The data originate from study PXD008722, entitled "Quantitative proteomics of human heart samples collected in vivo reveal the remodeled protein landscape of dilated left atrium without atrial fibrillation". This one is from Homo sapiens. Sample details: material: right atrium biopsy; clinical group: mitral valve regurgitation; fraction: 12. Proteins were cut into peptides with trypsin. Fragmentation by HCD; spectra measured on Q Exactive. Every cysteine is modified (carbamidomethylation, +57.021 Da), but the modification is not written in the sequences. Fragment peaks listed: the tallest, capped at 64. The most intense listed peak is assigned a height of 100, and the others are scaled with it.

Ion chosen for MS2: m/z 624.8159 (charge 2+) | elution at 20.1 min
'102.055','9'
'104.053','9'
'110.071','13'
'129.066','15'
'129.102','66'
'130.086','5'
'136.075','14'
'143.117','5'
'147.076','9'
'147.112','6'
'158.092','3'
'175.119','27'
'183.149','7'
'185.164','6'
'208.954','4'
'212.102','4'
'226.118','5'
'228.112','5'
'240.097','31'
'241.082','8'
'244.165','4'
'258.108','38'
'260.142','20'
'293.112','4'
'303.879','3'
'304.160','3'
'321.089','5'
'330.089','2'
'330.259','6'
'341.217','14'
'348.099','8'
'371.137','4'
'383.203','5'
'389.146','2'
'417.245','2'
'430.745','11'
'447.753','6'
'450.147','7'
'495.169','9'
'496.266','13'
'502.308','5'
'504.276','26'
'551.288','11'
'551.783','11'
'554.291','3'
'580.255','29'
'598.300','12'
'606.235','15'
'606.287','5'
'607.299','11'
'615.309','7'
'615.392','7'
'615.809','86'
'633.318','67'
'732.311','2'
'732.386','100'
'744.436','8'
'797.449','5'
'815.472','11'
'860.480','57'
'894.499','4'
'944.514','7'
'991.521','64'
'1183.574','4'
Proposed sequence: EQMKVESLER
Probability: 99%
Modifications: none
Precursor error: -0.6 ppm
Matched intensity: 64%
Bond coverage: 8 of 9
From protein: Transforming acidic coiled-coil-containing protein 1 (TACC1, O75410)
Protein positions: 769-778
Observed mass: 1247.617 Da
Matched peaks:
'102.055','9' [a1]
'104.053','9' [imm. M]
'110.071','13' [n/a]
'129.066','15' [n/a]
'129.102','66' [n/a]
'130.086','5' [n/a]
'136.075','14' [n/a]
'143.117','5' [n/a]
'147.076','9' [n/a]
'147.112','6' [n/a]
'158.092','3' [y1-NH3]
'175.119','27' [y1]
'183.149','7' [n/a]
'185.164','6' [n/a]
'208.954','4' [n/a]
'212.102','4' [n/a]
'226.118','5' [n/a]
'228.112','5' [n/a]
'240.097','31' [b2-H2O]
'241.082','8' [b2-NH3]
'244.165','4' [n/a]
'258.108','38' [b2]
'260.142','20' [internal MK]
'293.112','4' [n/a]
'303.879','3' [n/a]
'304.160','3' [y2]
'321.089','5' [n/a]
'330.089','2' [n/a]
'330.259','6' [n/a]
'341.217','14' [n/a]
'348.099','8' [n/a]
'371.137','4' [b3-H2O]
'383.203','5' [n/a]
'389.146','2' [b3]
'417.245','2' [y3]
'430.745','11' [y7(2+)]
'447.753','6' [n/a]
'450.147','7' [n/a]
'495.169','9' [n/a]
'496.266','13' [y8(2+)]
'502.308','5' [n/a]
'504.276','26' [y4]
'551.288','11' [y9-H2O(2+)]
'551.783','11' [y9-NH3(2+)]
'554.291','3' [n/a]
'580.255','29' [n/a]
'598.300','12' [b5-H2O]
'606.235','15' [n/a]
'606.287','5' [n/a]
'607.299','11' [n/a]
'615.309','7' [y5-H2O]
'615.392','7' [n/a]
'615.809','86' [p-H2O(2+)]
'633.318','67' [y5]
'732.311','2' [n/a]
'732.386','100' [y6]
'744.436','8' [n/a]
'797.449','5' [n/a]
'815.472','11' [n/a]
'860.480','57' [y7]
'894.499','4' [n/a]
'944.514','7' [n/a]
'991.521','64' [y8]
'1183.574','4' [n/a]